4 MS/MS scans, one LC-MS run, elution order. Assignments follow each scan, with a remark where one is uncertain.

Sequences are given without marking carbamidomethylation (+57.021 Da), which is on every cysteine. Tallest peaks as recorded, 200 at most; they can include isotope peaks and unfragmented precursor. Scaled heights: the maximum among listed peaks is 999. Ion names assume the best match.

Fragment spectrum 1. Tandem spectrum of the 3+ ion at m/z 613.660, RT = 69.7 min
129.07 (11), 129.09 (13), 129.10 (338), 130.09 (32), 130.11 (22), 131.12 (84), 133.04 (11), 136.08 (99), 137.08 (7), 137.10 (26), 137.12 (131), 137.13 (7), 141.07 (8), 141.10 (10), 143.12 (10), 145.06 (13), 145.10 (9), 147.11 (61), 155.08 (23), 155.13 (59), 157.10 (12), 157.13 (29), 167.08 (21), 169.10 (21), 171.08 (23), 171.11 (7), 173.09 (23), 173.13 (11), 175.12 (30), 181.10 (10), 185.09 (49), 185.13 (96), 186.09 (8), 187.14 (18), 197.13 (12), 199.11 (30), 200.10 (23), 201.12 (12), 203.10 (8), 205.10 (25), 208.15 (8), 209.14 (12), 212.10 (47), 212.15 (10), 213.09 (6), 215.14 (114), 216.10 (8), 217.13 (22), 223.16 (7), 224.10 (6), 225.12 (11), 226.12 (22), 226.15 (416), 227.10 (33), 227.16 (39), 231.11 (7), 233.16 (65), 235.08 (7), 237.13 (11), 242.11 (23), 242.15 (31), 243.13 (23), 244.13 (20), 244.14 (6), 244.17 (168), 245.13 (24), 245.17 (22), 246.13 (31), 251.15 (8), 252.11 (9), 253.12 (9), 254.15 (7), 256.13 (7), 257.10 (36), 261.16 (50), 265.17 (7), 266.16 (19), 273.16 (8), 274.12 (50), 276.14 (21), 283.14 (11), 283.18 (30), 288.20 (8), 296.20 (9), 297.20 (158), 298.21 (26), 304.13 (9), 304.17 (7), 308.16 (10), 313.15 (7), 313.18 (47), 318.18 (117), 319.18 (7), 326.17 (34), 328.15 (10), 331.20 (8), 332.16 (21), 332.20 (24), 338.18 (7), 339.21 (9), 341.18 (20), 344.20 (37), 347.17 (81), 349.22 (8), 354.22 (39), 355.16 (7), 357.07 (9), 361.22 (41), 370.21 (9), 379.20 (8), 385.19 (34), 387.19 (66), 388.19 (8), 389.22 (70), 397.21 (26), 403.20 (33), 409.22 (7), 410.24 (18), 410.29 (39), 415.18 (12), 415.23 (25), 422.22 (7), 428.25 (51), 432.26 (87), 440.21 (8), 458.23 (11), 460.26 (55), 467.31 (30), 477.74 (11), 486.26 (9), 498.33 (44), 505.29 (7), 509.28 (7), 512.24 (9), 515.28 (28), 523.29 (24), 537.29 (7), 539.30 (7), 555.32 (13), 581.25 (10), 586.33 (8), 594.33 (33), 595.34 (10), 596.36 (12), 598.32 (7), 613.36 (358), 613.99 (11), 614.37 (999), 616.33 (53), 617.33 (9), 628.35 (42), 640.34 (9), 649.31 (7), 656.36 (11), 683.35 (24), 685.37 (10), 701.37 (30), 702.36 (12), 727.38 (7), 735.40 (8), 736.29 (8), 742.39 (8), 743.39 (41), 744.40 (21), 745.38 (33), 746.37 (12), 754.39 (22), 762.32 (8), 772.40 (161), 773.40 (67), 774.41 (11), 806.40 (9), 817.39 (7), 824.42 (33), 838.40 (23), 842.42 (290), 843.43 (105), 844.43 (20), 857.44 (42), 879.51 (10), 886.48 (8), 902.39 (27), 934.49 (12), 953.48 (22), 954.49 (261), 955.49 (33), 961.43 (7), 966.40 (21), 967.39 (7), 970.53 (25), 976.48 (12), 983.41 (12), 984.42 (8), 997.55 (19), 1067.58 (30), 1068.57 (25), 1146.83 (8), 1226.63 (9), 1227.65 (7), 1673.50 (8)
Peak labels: y1 at 147.11, y2 at 244.17, y3 at 331.20, y4 at 428.25, y5 at 515.28, y6 at 616.33, y7 at 745.38, y8 at 842.42, y9 at 970.53, y10 at 1067.58, y14(2+) at 735.40, b2 at 145.06, b3 at 242.11, b4 at 370.21, b7 at 701.37, b8 at 772.40, b10 at 997.55, y1-H2O at 129.10, y1-NH3 at 130.09, y2-H2O at 226.15, y3-H2O at 313.18, y3-H2O(2+) at 157.10, y4-H2O at 410.24, y6-H2O at 598.32, y8-H2O at 824.42, y9-NH3 at 953.48, b3-H2O at 224.10, b7-H2O at 683.35, b8-H2O at 754.39, b11-NH3(2+) at 539.30, a8 at 744.40, internal SAP at 256.13, internal PQ[Deamidated]T at 328.15, internal PFS at 332.16, internal PFSA at 403.20, internal PQ[Deamidated]TS at 415.18, internal KPFS at 460.26, internal PQ[Deamidated]TSP at 512.24, internal PKPFSA at 628.35, y1-H2O M+1 at 130.11, y2-H2O M+1 at 227.16, y2 M+1 at 245.17, y6 M+1 at 617.33, b7 M+1 at 702.36, b8 M+1 at 773.40, b8 M+2 at 774.41, y8 M+1 at 843.43, y8 M+2 at 844.43, y10 M+1 at 1068.57
Proposed peptides: {"SGPKPFSAPKPQ[Deamidated]TSPSPK": "very strong"}
Chemical formula: C83H131N21O26
Explained intensity: 33%

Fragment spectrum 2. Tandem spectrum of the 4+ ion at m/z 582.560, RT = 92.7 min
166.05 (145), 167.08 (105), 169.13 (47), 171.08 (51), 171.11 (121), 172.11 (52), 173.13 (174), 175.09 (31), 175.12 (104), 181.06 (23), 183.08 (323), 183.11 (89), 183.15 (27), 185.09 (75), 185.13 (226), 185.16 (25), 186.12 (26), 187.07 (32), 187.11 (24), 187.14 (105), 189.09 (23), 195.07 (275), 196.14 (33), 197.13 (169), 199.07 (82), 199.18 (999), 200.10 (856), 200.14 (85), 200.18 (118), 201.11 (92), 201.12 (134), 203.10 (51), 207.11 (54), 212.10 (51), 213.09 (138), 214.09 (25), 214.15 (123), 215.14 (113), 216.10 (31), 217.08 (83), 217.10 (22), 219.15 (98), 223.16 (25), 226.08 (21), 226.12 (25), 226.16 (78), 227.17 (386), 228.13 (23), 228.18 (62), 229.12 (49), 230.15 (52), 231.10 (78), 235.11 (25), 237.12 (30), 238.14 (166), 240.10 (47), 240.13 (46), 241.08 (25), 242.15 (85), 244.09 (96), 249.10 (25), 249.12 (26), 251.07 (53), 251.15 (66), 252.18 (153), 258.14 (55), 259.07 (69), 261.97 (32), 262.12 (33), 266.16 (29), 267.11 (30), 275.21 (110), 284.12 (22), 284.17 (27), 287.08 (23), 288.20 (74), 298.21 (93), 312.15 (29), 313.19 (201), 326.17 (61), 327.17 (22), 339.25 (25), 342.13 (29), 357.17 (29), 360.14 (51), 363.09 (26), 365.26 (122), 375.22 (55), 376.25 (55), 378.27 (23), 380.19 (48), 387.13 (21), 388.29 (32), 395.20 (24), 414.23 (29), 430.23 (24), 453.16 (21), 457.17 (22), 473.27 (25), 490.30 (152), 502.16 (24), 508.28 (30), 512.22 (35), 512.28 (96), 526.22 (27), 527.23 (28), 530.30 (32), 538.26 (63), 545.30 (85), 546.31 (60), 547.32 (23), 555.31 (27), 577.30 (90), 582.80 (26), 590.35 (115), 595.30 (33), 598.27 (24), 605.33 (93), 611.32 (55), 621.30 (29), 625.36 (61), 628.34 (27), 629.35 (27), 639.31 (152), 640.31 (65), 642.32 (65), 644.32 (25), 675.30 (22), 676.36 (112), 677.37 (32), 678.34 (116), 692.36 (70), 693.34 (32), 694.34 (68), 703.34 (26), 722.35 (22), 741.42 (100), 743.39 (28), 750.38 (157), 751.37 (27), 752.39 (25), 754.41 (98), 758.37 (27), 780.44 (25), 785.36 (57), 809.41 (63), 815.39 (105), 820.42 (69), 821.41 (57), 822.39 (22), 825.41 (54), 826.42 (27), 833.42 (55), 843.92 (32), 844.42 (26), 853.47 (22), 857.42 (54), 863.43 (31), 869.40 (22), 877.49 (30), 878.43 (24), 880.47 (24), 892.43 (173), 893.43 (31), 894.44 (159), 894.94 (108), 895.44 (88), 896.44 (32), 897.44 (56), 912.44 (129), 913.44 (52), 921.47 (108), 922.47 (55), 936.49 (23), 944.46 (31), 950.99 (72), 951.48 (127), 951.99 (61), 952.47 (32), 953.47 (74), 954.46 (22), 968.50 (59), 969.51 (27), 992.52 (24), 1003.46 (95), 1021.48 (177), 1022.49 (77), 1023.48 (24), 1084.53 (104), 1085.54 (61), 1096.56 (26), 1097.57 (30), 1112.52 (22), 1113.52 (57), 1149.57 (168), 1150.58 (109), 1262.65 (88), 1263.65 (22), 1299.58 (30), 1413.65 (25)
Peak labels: y2 at 275.21, y3 at 376.25, y4 at 490.30, y5 at 605.33, y6 at 676.36, y8 at 892.43, y9 at 1021.48, y10 at 1149.57, y11 at 1262.65, y15(2+) at 843.92, y16(2+) at 894.44, y17(2+) at 950.99, b2 at 227.17, b3 at 298.21, y4-NH3 at 473.27, y9-H2O at 1003.46, a2 at 199.18, internal LAQ at 313.19, internal EHL at 380.19, internal AQIT at 414.23, a2 M+1 at 200.18, b2 M+1 at 228.18, y6 M+1 at 677.37, y15(2+) M+1 at 844.42, y8 M+1 at 893.43, y16(2+) M+1 at 894.94, y16(2+) M+2 at 895.44, y17(2+) M+1 at 951.48, y17(2+) M+2 at 951.99, y9 M+1 at 1022.49, y10 M+1 at 1150.58, y11 M+1 at 1263.65
Proposed peptides: {"ILAQITGTEHLKESEADNTKK picked at isotope +1": "moderate", "ILAQ[Deamidated]ITGTEHLKESEADNTKK": "very weak"}
Either deamidation, or the instrument picked a heavier isotope.

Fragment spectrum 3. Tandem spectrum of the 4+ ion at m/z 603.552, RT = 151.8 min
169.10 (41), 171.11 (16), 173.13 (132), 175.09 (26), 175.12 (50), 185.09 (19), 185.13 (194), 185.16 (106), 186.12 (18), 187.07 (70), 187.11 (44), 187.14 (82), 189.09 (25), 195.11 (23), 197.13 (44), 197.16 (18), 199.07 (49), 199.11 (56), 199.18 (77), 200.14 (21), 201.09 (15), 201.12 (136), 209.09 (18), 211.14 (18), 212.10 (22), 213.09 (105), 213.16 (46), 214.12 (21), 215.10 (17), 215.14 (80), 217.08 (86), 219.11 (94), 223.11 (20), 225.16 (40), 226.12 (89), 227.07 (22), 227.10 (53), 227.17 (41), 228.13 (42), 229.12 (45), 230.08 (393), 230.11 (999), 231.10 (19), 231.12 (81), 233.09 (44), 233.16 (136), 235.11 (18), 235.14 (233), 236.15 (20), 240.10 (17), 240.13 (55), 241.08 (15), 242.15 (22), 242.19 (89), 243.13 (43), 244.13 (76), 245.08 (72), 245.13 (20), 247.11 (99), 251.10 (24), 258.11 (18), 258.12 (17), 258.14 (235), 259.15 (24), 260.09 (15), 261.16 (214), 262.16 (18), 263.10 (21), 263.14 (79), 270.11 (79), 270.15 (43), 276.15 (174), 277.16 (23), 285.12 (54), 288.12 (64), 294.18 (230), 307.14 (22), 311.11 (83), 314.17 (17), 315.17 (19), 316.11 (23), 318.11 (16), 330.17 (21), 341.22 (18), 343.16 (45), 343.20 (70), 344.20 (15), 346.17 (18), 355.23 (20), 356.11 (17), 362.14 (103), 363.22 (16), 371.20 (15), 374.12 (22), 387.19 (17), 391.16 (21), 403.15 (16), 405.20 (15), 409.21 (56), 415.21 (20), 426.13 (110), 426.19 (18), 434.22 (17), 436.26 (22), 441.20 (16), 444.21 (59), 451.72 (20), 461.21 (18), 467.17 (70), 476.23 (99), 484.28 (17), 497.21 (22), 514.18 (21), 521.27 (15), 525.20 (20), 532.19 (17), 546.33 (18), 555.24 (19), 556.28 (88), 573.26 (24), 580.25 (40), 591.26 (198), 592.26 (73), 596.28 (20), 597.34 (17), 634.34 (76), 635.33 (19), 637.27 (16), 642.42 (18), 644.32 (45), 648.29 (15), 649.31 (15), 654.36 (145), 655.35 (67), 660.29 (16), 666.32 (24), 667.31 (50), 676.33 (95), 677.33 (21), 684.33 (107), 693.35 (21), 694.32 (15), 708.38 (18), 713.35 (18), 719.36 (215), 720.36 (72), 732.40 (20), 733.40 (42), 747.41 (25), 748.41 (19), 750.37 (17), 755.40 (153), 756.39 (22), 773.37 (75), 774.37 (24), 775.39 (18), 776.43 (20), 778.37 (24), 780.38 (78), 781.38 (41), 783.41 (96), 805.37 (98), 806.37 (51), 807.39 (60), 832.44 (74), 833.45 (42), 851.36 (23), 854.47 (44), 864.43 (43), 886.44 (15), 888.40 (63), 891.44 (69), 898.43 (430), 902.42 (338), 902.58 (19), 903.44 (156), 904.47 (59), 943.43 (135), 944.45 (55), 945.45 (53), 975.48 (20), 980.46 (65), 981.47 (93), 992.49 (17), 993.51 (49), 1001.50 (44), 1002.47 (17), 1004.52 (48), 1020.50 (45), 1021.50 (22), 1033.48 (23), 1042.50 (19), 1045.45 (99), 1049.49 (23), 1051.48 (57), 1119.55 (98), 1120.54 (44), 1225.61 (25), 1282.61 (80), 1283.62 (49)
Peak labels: y2 at 276.15, y3 at 405.20, y4 at 476.23, y5 at 591.26, y6 at 719.36, y7 at 832.44, y10 at 1119.55, y11 at 1282.61, b2 at 242.19, b6 at 644.32, b7 at 773.37, b7(2+) at 387.19, b8 at 886.44, y2-H2O at 258.14, y5-H2O at 573.26, b2-NH3 at 225.16, b10-H2O(2+) at 556.28, y2-H2O M+1 at 259.15, y2 M+1 at 277.16, y5 M+1 at 592.26, y6 M+1 at 720.36, b7 M+1 at 774.37, y7 M+1 at 833.45, y11 M+1 at 1283.62
Proposed peptides: {"LKGTEDELDKYSEALKDAQ[Deamidated]EK": "very strong"}
Chemical formula: C103H167N25O41
Explained intensity: 15%

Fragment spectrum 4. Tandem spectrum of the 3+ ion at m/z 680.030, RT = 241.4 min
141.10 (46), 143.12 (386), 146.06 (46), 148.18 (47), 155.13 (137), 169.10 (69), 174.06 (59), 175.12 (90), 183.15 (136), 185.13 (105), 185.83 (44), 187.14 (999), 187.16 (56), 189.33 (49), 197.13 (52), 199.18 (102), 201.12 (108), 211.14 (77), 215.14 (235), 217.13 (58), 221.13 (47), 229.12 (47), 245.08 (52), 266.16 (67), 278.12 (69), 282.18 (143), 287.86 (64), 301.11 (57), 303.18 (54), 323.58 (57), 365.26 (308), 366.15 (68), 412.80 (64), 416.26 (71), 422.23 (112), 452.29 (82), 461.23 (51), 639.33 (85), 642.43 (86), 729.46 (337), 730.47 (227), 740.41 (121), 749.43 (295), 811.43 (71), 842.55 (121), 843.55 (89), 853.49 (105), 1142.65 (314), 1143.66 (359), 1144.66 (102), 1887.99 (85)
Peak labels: y1 at 175.12, y3 at 303.18, y4 at 416.26, y6 at 642.43, y7 at 729.46, y8 at 842.55, y11 at 1142.65, y7 M+1 at 730.47, y8 M+1 at 843.55, y11 M+1 at 1143.66, y11 M+2 at 1144.66
Proposed peptides: {"[Acetyl]-WHCRTLGDQLSLLLGAR": "strong"}
Chemical formula: C89H144N28O25S
Explained intensity: 28%

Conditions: Organism(s): Homo sapiens. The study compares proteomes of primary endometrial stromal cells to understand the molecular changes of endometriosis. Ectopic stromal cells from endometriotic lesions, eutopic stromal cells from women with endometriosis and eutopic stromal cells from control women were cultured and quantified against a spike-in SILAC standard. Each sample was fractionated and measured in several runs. The sample: material: ectopic endometriotic stromal cells; method: SILAC spike-in standard, Q Exactive LC-MS/MS. Digestion was done with trypsin. Method used for fragmentation: HCD.